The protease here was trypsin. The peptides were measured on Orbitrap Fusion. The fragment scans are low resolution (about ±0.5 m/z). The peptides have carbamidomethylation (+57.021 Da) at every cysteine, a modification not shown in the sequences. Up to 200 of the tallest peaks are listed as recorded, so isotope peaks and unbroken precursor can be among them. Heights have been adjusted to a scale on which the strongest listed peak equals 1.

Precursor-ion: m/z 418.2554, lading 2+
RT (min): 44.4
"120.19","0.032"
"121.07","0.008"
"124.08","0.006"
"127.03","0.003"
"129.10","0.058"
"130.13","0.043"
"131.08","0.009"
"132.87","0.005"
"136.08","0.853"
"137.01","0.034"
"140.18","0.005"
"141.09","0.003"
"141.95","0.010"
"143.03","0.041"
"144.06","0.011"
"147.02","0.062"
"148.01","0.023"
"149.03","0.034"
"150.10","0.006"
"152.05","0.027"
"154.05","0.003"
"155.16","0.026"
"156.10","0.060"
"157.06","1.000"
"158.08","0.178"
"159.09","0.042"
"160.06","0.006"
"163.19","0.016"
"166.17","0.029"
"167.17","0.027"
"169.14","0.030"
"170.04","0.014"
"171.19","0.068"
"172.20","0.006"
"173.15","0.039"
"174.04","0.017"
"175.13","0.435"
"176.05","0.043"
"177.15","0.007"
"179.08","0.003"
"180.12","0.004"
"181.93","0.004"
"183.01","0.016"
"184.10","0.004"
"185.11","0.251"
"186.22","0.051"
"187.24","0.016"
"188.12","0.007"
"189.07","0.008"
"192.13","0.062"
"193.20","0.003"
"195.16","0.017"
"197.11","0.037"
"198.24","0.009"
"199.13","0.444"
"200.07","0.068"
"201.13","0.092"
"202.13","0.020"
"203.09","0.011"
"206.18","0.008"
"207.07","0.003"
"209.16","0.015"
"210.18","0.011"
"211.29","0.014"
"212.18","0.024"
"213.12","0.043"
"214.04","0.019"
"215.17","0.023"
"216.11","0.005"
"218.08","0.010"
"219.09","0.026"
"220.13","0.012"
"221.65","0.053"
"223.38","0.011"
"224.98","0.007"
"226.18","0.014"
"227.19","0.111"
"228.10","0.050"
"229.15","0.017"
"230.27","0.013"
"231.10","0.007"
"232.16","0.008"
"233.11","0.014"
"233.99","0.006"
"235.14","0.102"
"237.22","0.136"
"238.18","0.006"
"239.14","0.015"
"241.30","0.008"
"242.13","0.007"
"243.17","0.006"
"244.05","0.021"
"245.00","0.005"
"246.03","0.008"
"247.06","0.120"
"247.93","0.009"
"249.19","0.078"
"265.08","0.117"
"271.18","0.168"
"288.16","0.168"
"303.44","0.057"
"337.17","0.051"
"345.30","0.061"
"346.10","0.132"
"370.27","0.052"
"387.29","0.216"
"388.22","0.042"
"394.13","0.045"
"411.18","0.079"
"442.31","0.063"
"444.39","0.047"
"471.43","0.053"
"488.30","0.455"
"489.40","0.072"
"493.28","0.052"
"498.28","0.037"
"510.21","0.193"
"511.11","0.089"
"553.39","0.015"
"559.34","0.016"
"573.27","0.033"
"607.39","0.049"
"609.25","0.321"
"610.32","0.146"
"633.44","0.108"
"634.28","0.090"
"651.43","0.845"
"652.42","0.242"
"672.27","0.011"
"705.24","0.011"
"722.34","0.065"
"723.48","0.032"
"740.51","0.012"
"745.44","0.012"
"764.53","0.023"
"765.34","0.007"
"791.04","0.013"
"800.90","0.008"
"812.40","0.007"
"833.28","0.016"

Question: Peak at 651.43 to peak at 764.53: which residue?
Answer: Spacing 113.10 -> leucine or isoleucine (L/I), residue mass 113.08.

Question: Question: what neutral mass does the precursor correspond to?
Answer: By the relation M = (m/z − 1.00728) × 2, M is 834.496 Da.

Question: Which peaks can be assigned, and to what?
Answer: y1 +R (175.13), y2 +L (288.16), y3 +V (387.29), y4 +T (488.30), y5 +Y (651.43), y6 +L (764.53), b2 +AL (185.11), y2-NH3 (271.18), y3-NH3 (370.27), a2 or y1-H2O (157.06), a6 or y5-H2O (633.44), imm. Y (136.08), y3+i (388.22), y4+i (489.40), y5+i (652.42), y6+i (765.34)

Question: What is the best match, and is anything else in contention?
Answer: ALYTVLR
Estimated confidence: 99%

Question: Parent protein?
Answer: Uncharacterized protein (MSMEI_3513, I7GA10), residues 130 to 136 (other genes whose proteins hold it: 1).

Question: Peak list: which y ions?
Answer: y1, y2, y3, y4, y5 and y6.